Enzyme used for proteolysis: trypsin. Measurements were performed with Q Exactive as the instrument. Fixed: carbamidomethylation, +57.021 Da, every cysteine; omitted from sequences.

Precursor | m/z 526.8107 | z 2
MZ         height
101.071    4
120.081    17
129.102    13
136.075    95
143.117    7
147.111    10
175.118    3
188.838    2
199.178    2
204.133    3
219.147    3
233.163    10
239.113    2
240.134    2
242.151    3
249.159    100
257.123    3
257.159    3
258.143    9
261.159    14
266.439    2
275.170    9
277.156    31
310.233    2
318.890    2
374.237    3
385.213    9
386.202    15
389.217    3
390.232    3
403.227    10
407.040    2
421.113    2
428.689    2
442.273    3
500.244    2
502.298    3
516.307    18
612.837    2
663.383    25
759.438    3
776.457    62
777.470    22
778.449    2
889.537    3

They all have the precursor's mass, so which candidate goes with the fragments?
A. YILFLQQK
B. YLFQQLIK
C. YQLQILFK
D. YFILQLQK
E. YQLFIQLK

A: YILFLQQK. For the b and y ions, the match counts are 10 for A, 4 for B, 3 for C, 5 for D and 2 for E.

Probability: 0.99
Fragment ions: Imm-Q = 101.07 | Imm-F = 120.08 | y1-H2O = 129.10 | Imm-Y = 136.08 | y1 = 147.11 | internal-LF-CO = 233.16 | a2 = 249.16 | internal-QQ = 257.12 | y2-H2O = 257.16 | y2-NH3 = 258.14 | internal-LF = 261.16 | y2 = 275.17 | b2 = 277.16 | internal-ILF = 374.24 | y3-H2O = 385.21 | y3-NH3 = 386.20 | internal-FLQ = 389.22 | b3 = 390.23 | y3 = 403.23 | internal-LFLQ = 502.30 | y4 = 516.31 | y5 = 663.38 | y6-NH3 = 759.44 | y6 = 776.46 | b6 = 778.45 | y7 = 889.54